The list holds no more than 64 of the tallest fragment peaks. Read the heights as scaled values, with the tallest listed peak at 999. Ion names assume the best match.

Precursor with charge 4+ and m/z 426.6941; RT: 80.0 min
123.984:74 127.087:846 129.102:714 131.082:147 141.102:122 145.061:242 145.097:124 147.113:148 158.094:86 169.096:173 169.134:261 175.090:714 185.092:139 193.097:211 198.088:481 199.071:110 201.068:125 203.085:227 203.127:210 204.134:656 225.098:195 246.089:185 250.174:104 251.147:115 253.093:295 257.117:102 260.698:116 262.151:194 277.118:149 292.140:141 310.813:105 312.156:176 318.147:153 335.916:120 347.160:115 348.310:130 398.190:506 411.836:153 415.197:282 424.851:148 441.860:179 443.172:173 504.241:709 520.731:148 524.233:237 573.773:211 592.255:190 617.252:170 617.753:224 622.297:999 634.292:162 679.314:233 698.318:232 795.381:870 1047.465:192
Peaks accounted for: y1 +K = 147.113, y2 +G = 204.134, y6 = 504.241, y7 +H(cam) = 698.318, y8 +P = 795.381, y8++ = 398.190, y10 +DH = 1047.465, y10++ = 524.233, y11++ +V = 573.773, y12++ +P = 622.297, y12+++ = 415.197, y13++ +N = 679.314, b2 +GS = 145.061, y1-H2O = 129.102, b3-H2O = 198.088, b5-H2O = 443.172, b11-NH3++ = 592.255, int AM-CO = 175.090, int AM = 203.085, int DH-CO = 225.098, int MN = 246.089, int DH = 253.093, int PH(cam) = 292.140, int PVD = 312.156
Peptide: GSAMNPVDHPH(cam)GGGEGK
Certainty: moderate
Runners-up: none in contention

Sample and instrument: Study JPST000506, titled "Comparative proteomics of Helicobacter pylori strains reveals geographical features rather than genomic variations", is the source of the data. The sample: organism: Helicobacter pylori. Digestion enzyme: trypsin.